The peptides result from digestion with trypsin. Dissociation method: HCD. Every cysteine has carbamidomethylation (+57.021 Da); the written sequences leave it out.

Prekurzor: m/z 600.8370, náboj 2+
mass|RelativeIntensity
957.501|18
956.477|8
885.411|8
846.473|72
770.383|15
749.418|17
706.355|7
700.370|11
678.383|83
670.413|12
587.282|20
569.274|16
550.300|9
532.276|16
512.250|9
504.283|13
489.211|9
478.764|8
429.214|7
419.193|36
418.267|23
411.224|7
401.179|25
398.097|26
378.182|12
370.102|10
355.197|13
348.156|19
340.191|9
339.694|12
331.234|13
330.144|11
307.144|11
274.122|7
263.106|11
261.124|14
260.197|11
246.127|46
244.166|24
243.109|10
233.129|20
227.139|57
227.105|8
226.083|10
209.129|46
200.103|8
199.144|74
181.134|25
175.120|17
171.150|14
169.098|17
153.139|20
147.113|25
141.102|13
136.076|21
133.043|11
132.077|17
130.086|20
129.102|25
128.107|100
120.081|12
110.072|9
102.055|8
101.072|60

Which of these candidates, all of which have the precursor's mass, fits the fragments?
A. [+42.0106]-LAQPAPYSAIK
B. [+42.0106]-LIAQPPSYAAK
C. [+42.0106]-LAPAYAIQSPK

The answer is [+42.0106]-LAQPAPYSAIK, option A. Totals of matched b and y ions: 10 for A, 2 for B and 4 for C.

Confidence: 0.99
Peak assignments: 147.113 -> y1, 260.197 -> y2, 331.234 -> y3, 418.267 -> y4, 678.383 -> y6, 339.694 -> y6^2, 749.418 -> y7, 846.473 -> y8, 227.139 -> b2, 355.197 -> b3, 129.102 -> y1-18, 130.086 -> y1-17, 957.501 -> y9-17, 478.764 -> y9-18^2, 209.129 -> b2-18, 128.107 -> a1, 199.144 -> a2, 141.102 -> internal PA-28, 169.098 -> internal PA, 200.103 -> internal AQ, 233.129 -> internal PY-28, 261.124 -> internal PY, 330.144 -> internal PYS-18, 348.156 -> internal PYS, 419.193 -> internal APYS, 429.214 -> internal PAPY, 532.276 -> internal PYSAI, 587.282 -> internal PAPYSA, 101.072 -> immonium Q, 136.076 -> immonium Y